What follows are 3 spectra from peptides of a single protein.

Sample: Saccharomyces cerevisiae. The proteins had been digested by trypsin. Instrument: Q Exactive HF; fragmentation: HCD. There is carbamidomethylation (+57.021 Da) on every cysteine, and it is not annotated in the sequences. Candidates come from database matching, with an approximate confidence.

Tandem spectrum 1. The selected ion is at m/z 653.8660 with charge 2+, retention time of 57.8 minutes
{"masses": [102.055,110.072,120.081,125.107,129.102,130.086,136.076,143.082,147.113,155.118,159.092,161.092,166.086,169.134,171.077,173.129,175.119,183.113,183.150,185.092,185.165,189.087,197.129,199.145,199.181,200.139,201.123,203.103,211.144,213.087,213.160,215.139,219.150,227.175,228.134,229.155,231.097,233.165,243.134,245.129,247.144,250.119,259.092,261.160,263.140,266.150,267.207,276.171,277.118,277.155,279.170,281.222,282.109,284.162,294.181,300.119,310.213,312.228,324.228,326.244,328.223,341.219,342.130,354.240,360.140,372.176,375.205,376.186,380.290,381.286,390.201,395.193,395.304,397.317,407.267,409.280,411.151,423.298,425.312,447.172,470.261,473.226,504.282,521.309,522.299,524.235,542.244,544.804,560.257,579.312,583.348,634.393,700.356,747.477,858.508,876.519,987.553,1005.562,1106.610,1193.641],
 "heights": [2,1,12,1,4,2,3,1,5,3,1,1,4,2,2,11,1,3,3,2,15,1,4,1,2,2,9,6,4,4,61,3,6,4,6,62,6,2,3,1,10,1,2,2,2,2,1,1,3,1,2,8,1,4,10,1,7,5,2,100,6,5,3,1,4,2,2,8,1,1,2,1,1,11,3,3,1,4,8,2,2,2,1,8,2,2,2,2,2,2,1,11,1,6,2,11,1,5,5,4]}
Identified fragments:
102.06: Imm-E
120.08: Imm-F
129.10: y1-H2O+
130.09: y1-NH3+
147.11: y1+
173.13: a2+
183.11: b2-H2O+
201.12: b2+
276.17: y2-H2O+
277.16: y2-NH3+
284.16: b3-H2O+
294.18: y2+
341.22: internal-ILN
342.13: internal-TEE-H2O
360.14: internal-TEE
372.18: internal-EEI
375.21: internal-NIF
407.27: y3+
447.17: internal-STEE
470.26: internal-EILN
473.23: internal-TEEI
504.28: y4-NH3+
521.31: y4+
542.24: b5-H2O+
544.80: y9-H2O++
560.26: b5+
634.39: y5+
747.48: y6+
858.51: y7-H2O+
876.52: y7+
987.55: y8-H2O+
1005.56: y8+
1106.61: y9+
1193.64: y10+
Best candidate: LSTEEILNIFK (very high, 99%)

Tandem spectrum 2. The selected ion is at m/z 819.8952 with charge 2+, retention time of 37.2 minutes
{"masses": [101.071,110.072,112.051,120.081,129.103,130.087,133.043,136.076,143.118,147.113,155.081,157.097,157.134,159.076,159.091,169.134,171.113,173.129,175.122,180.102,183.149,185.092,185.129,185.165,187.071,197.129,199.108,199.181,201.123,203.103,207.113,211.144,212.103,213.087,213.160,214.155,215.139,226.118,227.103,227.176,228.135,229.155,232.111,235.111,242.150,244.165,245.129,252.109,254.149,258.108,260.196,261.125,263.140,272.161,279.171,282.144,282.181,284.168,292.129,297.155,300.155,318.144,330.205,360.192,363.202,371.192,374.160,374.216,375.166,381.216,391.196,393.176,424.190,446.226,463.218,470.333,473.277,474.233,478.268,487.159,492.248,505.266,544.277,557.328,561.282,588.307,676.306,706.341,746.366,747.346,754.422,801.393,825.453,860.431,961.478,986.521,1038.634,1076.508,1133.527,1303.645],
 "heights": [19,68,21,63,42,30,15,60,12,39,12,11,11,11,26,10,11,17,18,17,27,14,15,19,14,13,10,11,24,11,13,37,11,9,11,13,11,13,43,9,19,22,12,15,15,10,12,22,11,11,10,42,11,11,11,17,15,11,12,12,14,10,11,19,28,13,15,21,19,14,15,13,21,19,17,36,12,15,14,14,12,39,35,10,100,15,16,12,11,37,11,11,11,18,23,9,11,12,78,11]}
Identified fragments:
120.08: Imm-F
175.12: y1+
207.11: a2+
228.14: internal-GIG
235.11: b2+
254.15: internal-TGI-H2O
272.16: internal-TGI
300.16: internal-IAD
318.14: b3-H2O+
375.17: b4-H2O+
393.18: b4+
561.28: y5+
676.31: y6+
746.37: y15++
747.35: y7+
860.43: y8+
961.48: y9+
1076.51: y10+
1133.53: y11+
1303.65: y13+
Best candidate: FSTGIGDTIADGPTMR (very high, 99%)

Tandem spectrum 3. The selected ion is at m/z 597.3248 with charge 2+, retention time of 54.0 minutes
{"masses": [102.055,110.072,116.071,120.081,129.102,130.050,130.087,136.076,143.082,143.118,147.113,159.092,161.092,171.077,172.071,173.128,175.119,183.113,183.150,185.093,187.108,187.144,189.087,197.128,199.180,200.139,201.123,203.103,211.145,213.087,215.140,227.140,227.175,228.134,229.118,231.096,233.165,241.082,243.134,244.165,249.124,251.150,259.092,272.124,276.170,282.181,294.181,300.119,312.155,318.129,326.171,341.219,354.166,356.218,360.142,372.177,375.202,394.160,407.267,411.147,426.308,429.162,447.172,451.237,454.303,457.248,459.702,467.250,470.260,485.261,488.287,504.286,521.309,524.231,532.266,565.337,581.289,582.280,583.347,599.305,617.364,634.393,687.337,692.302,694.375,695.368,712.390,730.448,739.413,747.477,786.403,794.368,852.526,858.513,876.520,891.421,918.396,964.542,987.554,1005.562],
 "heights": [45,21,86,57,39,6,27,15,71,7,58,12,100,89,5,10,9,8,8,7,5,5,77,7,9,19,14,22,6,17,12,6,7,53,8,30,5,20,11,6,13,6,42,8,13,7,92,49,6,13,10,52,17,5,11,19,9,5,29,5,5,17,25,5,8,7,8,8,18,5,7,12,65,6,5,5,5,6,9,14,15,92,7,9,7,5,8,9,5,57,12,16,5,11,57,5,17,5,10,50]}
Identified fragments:
102.06: Imm-E
120.08: Imm-F
129.10: y1-H2O+
130.09: y1-NH3+
147.11: y1+
161.09: a2+
171.08: b2-H2O+
189.09: b2+
199.18: internal-IL-CO
200.14: internal-LN-CO
203.10: internal-TE-CO
213.09: internal-TE-H2O
215.14: internal-EI-CO
227.18: internal-IL
228.13: internal-LN
231.10: internal-TE
241.08: internal-EE-H2O
243.13: internal-EI
259.09: internal-EE
276.17: y2-H2O+
294.18: y2+
300.12: b3-H2O+
318.13: b3+
341.22: internal-ILN
354.17: internal-EEI-H2O
356.22: internal-EIL
360.14: internal-TEE
372.18: internal-EEI
375.20: internal-NIF
407.27: y3+
429.16: b4-H2O+
447.17: b4+
454.30: internal-ILNI
470.26: internal-EILN
485.26: internal-EEIL
488.29: internal-LNIF
504.29: y4-NH3+
521.31: y4+
617.36: y5-NH3+
634.39: y5+
730.45: y6-NH3+
747.48: y6+
858.51: y7-H2O+
876.52: y7+
987.55: y8-H2O+
1005.56: y8+
Best candidate: STEEILNIFK (very high, 99%)

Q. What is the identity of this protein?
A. DNA-directed RNA polymerase II subunit RPB1 (RPO21, P04050).